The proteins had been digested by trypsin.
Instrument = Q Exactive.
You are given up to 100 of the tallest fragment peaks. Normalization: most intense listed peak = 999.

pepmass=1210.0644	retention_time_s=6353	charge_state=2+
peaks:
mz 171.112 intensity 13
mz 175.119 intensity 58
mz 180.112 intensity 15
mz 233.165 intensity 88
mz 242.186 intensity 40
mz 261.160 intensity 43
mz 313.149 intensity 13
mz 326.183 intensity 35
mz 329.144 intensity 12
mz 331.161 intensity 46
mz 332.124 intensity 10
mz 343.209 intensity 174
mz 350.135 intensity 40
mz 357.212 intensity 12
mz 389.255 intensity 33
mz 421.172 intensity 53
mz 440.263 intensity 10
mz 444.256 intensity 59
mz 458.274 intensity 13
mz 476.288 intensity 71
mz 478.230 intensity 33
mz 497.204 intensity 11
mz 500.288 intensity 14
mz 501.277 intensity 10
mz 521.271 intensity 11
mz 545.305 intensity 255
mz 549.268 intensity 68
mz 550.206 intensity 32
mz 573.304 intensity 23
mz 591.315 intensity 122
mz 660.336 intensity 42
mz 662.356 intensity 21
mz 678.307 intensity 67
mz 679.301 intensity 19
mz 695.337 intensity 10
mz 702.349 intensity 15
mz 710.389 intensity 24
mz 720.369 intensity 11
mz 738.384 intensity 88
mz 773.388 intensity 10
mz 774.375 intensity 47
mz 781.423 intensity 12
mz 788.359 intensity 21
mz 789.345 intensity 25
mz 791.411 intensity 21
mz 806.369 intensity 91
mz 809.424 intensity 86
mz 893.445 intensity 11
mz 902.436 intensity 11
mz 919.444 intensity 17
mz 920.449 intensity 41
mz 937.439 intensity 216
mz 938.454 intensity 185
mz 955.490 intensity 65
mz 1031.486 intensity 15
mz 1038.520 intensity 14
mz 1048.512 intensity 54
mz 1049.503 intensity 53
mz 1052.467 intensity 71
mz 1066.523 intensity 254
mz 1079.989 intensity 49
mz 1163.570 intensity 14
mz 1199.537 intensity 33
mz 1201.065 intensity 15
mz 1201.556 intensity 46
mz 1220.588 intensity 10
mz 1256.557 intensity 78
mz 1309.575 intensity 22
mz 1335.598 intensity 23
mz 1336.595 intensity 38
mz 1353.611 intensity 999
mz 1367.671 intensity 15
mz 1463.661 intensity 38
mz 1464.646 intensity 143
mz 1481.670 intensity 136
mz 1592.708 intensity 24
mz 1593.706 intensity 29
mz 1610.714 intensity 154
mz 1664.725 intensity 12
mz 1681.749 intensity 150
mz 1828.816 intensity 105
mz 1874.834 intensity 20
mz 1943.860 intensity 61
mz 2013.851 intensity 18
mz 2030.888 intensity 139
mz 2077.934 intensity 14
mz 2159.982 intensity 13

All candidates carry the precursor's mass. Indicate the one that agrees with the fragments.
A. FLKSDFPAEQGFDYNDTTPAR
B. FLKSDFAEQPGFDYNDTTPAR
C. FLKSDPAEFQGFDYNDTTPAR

(B)
Count the b and y ions that match: 24 for A, 29 for B and 22 for C.

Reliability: 99%
What each peak is: 1353.611: y12; 545.305: y5; 1066.523: b9; 937.439: y8; 343.209: y3; 1610.714: y14; 1681.749: y15; 1464.646: y13-NH3; 2030.888: y18; 1481.670: y13; 591.315: b5; 1828.816: y16; 738.384: b6; 233.165: a2; 809.424: b7; 1256.557: y11; 476.288: b4; 1052.467: y9; 1943.860: y17; 444.256: y4; 175.119: y1; 1048.512: b9-H2O; 1049.503: b9-NH3; 421.172: SDFA internal; 1079.989: y19 2+; 774.375: y7; 331.161: KSD internal; 1201.556: precursor-NH3 2+; 261.160: b2; 660.336: y6; 920.449: b8-H2O; 350.135: SDF internal; 242.186: LK internal; 1463.661: y13-H2O; 1336.595: y12-NH3; 326.183: y3-NH3; 389.255: b3; 478.230: KSDF internal; 1199.537: y10; 1593.706: y14-H2O isotope; 710.389: a6; 1592.708: y14-H2O; 1335.598: y12-H2O; 573.304: b5-H2O; 791.411: b7-H2O; 1874.834: b16; 2013.851: y18-NH3; 1367.671: b12; 1201.065: precursor-H2O 2+; 1163.570: b10; 458.274: b4-H2O; 313.149: KSD-H2O internal; 1664.725: y15-NH3; 329.144: AEQ internal; 781.423: a7; 720.369: b6-H2O; 1220.588: b11; 332.124: SDF-H2O internal